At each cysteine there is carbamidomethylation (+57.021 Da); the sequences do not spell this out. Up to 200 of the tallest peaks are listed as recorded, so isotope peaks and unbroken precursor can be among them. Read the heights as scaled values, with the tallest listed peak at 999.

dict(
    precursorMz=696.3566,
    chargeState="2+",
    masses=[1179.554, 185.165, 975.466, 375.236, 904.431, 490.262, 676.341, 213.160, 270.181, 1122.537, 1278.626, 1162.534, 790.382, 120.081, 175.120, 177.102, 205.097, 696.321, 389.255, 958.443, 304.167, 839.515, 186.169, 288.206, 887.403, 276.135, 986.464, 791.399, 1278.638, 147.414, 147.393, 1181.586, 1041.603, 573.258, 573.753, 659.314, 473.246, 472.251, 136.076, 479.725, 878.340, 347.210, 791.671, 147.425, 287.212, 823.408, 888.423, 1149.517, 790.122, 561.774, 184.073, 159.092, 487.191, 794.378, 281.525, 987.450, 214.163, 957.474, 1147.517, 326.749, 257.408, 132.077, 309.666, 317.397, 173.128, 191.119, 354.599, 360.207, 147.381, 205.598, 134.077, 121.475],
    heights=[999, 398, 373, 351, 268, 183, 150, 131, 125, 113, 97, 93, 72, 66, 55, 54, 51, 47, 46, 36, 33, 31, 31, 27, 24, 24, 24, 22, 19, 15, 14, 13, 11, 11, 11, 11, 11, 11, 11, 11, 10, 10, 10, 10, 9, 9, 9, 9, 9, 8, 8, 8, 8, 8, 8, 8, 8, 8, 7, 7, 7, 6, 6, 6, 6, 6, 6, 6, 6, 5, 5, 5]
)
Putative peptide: IVGFANNWN[Deamidated]SLR - almost certain, 99%
Modified residues: deamidation on N9
Molecular formula: C63H94N18O18
Monoisotopic mass: 1390.6993 Da
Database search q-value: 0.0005
Protein's organism: Trichoplusia ni
Residues the ladder does not order: none
Assigned peaks: y1 175.120 | y2 288.206 | y3 375.236 | y4 490.262 | y5 676.341 | y6 790.382 | y7 904.431 | y8 975.466 | y9 1122.537 | y9²⁺ 561.774 | y10 1179.554 | y11 1278.626 | b2 213.160 | b3 270.181 | y4-H2O 472.251 | y5-NH3 659.314 | y7-NH3 887.403 | y8-NH3 958.443 | y8-NH3²⁺ 479.725 | y10-NH3 1162.534 | a2 185.165 | internal GF-CO 177.102 | internal GF 205.097 | internal GFA 276.135 | internal VGF 304.167 | imm(F) 120.081 | imm(W) 159.092 | a2+i 186.169 | b2+i 214.163

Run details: Species in the dataset: Spodoptera frugiperda and Trichoplusia ni. Sample conditions: strain: High Five; material: cells; extract: tryptic peptides, high pH reversed-phase prefractionated; method: MaxQuant Andromeda peak list, HCD FTMS. The peptides result from digestion with trypsin. Multiply charged fragments may be listed at their singly charged m/z, since the data were charge-deconvoluted.